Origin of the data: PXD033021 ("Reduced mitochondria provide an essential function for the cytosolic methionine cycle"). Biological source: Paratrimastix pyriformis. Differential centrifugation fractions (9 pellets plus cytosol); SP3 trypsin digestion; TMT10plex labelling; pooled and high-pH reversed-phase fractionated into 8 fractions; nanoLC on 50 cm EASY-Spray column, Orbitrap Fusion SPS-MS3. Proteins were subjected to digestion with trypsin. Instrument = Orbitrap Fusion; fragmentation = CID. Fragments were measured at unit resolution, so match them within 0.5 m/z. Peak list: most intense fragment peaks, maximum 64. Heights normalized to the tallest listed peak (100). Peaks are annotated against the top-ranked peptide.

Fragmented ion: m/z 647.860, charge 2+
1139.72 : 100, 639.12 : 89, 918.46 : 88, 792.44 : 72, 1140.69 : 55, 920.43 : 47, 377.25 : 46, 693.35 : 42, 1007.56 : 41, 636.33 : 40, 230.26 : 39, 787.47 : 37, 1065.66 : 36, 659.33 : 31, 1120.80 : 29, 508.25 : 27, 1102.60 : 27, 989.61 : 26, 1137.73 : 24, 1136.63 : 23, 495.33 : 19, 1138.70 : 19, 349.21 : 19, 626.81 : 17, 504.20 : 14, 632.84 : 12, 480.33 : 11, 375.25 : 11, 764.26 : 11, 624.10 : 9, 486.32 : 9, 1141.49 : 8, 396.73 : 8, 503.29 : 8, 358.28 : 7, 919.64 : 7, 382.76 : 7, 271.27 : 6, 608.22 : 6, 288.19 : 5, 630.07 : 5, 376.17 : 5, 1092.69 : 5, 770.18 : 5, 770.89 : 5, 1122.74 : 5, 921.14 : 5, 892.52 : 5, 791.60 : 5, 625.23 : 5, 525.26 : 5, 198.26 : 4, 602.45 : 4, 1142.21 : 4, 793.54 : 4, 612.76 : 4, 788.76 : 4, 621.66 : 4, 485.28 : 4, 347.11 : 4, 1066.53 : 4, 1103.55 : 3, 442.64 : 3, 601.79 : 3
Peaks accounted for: [(288.19, "y2"), (375.25, "y3"), (503.29, "y4"), (602.45, "y5"), (659.33, "y6"), (787.47, "y7"), (918.46, "y8"), (377.25, "b1"), (508.25, "b2"), (636.33, "b3"), (693.35, "b4"), (792.44, "b5"), (920.43, "b6"), (1007.56, "b7"), (358.28, "y3-17"), (485.28, "y4-18"), (486.32, "y4-17"), (989.61, "b7-18"), (1102.60, "b8-18"), (349.21, "a1"), (480.33, "a2"), (892.52, "a6"), (1092.69, "a8"), (639.12, "precursor-18^2"), (793.54, "b5+i"), (919.64, "y8+i")]
Candidate peptides: {"[TMT6plex]-FMQGVQSIR": "99%"}
Calculated monoisotopic mass: 1293.7066 Da | Explained intensity: 58% | Bonds covered: 7 of 8 | Species: Paratrimastix pyriformis | Order not fixed by the main ion series: I8-R9